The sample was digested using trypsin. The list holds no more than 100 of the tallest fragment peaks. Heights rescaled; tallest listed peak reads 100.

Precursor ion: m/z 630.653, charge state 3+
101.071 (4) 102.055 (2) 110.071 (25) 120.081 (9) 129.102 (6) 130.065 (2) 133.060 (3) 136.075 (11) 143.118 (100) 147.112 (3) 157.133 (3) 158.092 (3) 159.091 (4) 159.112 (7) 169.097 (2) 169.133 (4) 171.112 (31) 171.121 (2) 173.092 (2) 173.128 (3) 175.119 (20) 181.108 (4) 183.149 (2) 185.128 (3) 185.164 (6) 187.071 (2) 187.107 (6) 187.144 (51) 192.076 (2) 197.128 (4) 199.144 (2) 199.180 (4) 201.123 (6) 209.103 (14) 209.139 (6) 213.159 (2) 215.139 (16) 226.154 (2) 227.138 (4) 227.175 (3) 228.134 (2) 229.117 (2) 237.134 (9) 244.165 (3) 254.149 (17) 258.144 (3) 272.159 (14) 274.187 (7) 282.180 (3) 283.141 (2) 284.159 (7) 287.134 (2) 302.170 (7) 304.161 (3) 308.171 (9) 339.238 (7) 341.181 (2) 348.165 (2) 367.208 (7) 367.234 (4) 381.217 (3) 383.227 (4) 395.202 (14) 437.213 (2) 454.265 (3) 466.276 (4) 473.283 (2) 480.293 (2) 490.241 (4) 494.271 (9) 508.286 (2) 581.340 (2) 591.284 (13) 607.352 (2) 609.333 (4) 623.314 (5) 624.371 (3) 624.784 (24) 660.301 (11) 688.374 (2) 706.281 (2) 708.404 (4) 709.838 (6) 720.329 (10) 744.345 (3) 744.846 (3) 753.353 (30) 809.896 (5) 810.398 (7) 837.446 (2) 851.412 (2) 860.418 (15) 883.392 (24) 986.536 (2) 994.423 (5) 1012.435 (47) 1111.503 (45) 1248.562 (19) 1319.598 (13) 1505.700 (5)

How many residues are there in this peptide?
Length: 16 residues.

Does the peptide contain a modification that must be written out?
No.

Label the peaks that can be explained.
immonium E = 102.055, immonium H = 110.071, immonium Y = 136.075, a2 = 143.118, y1-NH3 = 158.092, immonium W = 159.091, internal SV-CO = 159.112, internal SV-H2O = 169.097, b2 = 171.112, internal IS-CO = 173.128, y1 = 175.119, internal AH-CO = 181.108, internal SV = 187.107, internal IT-CO = 187.144, internal IT-H2O = 197.128, internal IS = 201.123, internal AH = 209.103, internal HV-CO = 209.139, internal IT = 215.139, internal VE = 229.117, internal HV = 237.134, a3 = 244.165, b3-H2O = 254.149, internal SVA = 258.144, b3 = 272.159, internal TIS-H2O = 284.159, y2-NH3 = 287.134, internal TIS = 302.170, y2 = 304.161, internal VAH = 308.171, b4-H2O = 367.234, b8-H2O²⁺ = 381.217, internal SVAH = 395.202, internal AHVE = 437.213, b5-H2O = 454.265, y3 = 490.241, y4 = 591.284, b7-H2O = 624.371, y9²⁺ = 624.784, y10²⁺ = 660.301, y11²⁺ = 709.838, y5 = 720.329, y12-H2O²⁺ = 744.345, y12-NH3²⁺ = 744.846, y12²⁺ = 753.353, y13²⁺ = 809.896, y13²⁺+i = 810.398, y14-H2O²⁺ = 851.412, y14²⁺ = 860.418, y6 = 883.392, y7-H2O = 994.423, y7 = 1012.435, y8 = 1111.503, y9 = 1248.562, y10 = 1319.598, y12 = 1505.700

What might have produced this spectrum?
GITISVAHVEYETWER
Conf.: confident, 99%

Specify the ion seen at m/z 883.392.
The signal at m/z 883.392 is annotated y6: the last 6 residues (YETWER), charge 1+.